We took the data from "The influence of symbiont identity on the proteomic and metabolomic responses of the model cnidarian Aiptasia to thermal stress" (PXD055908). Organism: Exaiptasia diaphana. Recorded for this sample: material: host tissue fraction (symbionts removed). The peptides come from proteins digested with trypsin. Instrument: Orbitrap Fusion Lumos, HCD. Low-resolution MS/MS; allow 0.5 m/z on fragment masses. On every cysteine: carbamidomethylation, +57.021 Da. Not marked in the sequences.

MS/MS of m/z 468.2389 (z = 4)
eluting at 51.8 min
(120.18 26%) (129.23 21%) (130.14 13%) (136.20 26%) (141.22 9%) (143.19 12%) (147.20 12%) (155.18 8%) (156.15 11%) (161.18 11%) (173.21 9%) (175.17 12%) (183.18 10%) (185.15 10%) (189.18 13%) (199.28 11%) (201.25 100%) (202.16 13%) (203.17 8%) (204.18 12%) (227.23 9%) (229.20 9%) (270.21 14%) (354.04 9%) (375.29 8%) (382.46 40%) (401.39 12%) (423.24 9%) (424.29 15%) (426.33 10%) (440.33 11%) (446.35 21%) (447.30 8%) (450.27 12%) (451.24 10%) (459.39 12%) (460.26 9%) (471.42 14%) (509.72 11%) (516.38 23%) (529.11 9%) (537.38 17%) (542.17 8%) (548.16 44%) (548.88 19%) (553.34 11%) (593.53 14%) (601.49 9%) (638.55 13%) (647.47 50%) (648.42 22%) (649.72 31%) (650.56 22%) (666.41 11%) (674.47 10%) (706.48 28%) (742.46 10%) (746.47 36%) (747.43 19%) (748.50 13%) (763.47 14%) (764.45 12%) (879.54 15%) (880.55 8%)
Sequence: DIDDILERHPELGYGK
Est. probability: 0.99
Mods: none
Chemical formula: C82H128N22O28
Precursor mass error: -0.2 ppm
Cleavages seen: 11 of 15
Observed mass: 1868.926 Da
Order not fixed by the main ion series: D1-I2, R8-H9, G13-Y14
Fragment ions: 136.20 -> immonium Y, 147.20 -> y1, 201.25 -> a2, 204.18 -> y2, 229.20 -> b2, 382.46 -> y7(2+), 424.29 -> y4, 529.11 -> y9(2+), 537.38 -> y5, 548.16 -> y14(3+), 593.53 -> y10(2+), 649.72 -> y11(2+), 666.41 -> y6, 706.48 -> y12(2+), 746.47 -> y7-NH3, 747.43 -> y7-NH3 isotope, 763.47 -> y7